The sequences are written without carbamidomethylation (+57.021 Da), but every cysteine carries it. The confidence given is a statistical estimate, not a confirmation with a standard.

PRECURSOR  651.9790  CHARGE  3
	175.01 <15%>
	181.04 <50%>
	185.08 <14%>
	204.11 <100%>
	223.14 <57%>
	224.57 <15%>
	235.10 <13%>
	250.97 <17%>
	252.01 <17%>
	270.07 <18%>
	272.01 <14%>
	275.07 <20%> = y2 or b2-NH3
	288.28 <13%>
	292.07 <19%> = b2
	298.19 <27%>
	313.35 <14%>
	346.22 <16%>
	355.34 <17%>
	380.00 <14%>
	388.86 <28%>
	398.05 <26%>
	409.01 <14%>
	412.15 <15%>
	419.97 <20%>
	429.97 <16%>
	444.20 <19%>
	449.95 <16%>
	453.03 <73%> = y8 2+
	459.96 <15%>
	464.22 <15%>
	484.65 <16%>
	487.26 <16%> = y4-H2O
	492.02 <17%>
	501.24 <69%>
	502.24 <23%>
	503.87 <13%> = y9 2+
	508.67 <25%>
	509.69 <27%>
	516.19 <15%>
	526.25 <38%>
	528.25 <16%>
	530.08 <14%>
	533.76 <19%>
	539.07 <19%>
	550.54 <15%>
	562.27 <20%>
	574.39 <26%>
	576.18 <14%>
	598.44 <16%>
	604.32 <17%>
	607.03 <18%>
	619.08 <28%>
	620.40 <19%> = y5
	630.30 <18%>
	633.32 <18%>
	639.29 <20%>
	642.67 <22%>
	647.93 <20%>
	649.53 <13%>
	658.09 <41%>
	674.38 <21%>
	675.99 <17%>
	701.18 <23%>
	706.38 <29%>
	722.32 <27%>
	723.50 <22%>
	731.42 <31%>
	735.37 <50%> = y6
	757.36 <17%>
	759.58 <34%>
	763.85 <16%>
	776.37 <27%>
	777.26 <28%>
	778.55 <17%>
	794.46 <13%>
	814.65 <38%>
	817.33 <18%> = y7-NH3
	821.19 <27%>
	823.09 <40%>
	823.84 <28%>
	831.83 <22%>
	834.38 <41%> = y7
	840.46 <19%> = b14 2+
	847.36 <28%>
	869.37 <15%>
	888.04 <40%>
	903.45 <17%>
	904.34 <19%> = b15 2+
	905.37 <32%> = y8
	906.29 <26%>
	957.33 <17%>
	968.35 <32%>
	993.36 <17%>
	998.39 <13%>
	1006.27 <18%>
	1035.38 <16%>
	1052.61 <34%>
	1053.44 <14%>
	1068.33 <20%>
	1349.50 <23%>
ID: YQQWLNDTAVDDETKK
Est. probability: 99%
Mods: none
Molecular formula: C85H128N22O31
Monoisotopic mass: 1952.9116 Da
Error: +1.8 ppm
Protein's organism: Filifactor alocis

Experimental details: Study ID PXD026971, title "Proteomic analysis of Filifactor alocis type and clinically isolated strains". The material is from Filifactor alocis. Plate-grown cells (FAA, anaerobic, 3 days) suspended in PBS, digested with PreOmics iST kit; nano-LC C18 (EASY-Spray) 110 min gradient, Orbitrap Fusion DDA, HCD ion trap MS/MS; pooled reference sample for Progenesis label-free quantification. Proteolysis: trypsin. Instrument = Orbitrap Fusion; fragmentation = HCD. Fragments were measured at unit resolution, so match them within 0.5 m/z.